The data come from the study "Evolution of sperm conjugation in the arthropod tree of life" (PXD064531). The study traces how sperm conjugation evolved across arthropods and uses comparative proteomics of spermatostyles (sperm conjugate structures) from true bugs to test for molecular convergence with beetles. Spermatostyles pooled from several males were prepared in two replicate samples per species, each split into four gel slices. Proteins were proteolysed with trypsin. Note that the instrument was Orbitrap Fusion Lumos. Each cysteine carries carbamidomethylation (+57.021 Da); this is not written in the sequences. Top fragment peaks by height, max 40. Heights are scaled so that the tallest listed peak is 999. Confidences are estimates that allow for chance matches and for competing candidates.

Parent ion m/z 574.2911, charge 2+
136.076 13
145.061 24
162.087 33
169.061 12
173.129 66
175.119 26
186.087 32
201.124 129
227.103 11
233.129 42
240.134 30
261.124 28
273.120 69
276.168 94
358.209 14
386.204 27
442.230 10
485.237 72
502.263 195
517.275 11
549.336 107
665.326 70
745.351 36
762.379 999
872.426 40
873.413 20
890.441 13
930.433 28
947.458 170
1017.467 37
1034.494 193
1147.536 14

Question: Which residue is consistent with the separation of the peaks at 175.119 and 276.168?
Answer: The two peaks differ by 101.049; this matches threonine (T), residue mass 101.048.

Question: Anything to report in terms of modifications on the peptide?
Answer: No, none.

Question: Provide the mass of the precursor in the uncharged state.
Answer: 1146.568 Da, from (m/z − 1.00728) × 2.

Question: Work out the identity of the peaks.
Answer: 175.119 -> y1; 276.168 -> y2; 502.263 -> y4; 665.326 -> y5; 762.379 -> y6; 890.441 -> y7; 947.458 -> y8; 1034.494 -> y9; 201.124 -> b2; 386.204 -> b4; 485.237 -> y4-NH3; 745.351 -> y6-NH3; 873.413 -> y7-NH3; 930.433 -> y8-NH3; 1017.467 -> y9-NH3; 240.134 -> b3-H2O; 173.129 -> a2; 358.209 -> a4; 145.061 -> internal SG; 186.087 -> internal GQ; 227.103 -> internal PE; 233.129 -> internal PY-CO; 261.124 -> internal PY; 273.120 -> internal SGQ; 136.076 -> imm. Y

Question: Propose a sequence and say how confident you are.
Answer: ISGQPYPETR - 99%

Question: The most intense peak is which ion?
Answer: The peak at m/z 762.379 is the ion y6, which here means the last 6 residues (PYPETR), charge 1+.

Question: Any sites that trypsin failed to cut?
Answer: It has none.